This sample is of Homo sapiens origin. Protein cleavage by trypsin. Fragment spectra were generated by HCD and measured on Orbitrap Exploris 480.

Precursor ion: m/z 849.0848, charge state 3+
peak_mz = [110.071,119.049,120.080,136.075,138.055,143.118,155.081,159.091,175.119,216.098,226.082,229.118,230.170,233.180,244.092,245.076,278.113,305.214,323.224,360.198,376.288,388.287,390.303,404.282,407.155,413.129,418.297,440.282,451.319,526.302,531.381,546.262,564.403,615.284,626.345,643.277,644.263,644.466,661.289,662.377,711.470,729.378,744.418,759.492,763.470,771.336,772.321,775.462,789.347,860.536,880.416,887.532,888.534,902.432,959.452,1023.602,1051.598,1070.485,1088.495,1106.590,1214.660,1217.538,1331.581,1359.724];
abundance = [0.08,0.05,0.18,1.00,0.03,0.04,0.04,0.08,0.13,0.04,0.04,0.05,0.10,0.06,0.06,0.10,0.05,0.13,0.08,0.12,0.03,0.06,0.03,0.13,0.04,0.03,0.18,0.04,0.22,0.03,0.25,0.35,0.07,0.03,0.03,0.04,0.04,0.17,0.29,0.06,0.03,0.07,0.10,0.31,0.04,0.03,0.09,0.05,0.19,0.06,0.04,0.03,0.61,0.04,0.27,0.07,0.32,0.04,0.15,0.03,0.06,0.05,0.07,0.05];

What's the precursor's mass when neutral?
2544.233 Da. Working: subtract the proton mass 1.00728 from the m/z, then multiply by 3.

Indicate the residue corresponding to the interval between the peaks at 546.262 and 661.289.
It works out to 115.027, which fits asparagine (N) with deamidation (residue mass 115.027).

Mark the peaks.
136.08: Imm-Y, 175.12: y1, 216.10: NE-CO internal, 226.08: NE-H2O internal, 229.12: ID internal, 244.09: NE internal, 245.08: DE internal, 278.11: YN internal, 305.21: intact tag, 360.20: y3, 390.30: a1, 407.16: YNE internal, 418.30: b1, 531.38: b2, 546.26: y5, 643.28: y6-H2O, 644.26: y6-NH3, 644.47: b3, 661.29: y6, 759.49: b4, 771.34: y7-H2O, 772.32: y7-NH3, 789.35: y7, 860.54: a5, 888.53: b5, 902.43: y8, 959.45: y9, 1023.60: a6, 1051.60: b6, 1070.49: y10-H2O, 1088.50: y10, 1214.66: b7, 1217.54: y11, 1331.58: y12

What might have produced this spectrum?
[TMTpro]-LLIDEYYNEEGLQN[Deamidated]GEGQR [firm]